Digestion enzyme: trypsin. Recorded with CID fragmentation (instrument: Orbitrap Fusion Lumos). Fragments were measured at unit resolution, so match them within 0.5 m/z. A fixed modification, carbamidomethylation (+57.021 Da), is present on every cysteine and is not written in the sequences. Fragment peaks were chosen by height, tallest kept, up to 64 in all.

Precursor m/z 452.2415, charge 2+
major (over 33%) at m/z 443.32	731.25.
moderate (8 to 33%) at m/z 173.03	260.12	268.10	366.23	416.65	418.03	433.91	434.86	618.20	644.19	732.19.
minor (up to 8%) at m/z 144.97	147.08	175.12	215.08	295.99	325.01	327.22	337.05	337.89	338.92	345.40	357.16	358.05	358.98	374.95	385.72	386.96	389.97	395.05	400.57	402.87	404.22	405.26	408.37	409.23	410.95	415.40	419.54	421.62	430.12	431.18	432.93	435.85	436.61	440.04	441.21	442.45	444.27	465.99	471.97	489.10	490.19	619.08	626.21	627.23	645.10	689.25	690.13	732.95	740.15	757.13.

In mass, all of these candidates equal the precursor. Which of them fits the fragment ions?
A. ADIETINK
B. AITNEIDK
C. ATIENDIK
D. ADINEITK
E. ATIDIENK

C fits best. b and y ions matched in the spectrum: 4 for A, 6 for B, 12 for C, 5 for D and 8 for E.

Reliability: secure
Assigned peaks: y(1) at 147.08 | y(2) at 260.12 | y(4) at 489.10 | y(5) at 618.20 | y(6) at 731.25 | y(6) 2+ at 366.23 | y(7) 2+ at 416.65 | b(2) at 173.03 | b(6) at 644.19 | b(3)-H2O at 268.10 | a(2) at 144.97 | p-H2O 2+ at 443.32 | y(4) 13C at 490.19 | y(5) 13C at 619.08 | b(6) 13C at 645.10 | y(6) 13C at 732.19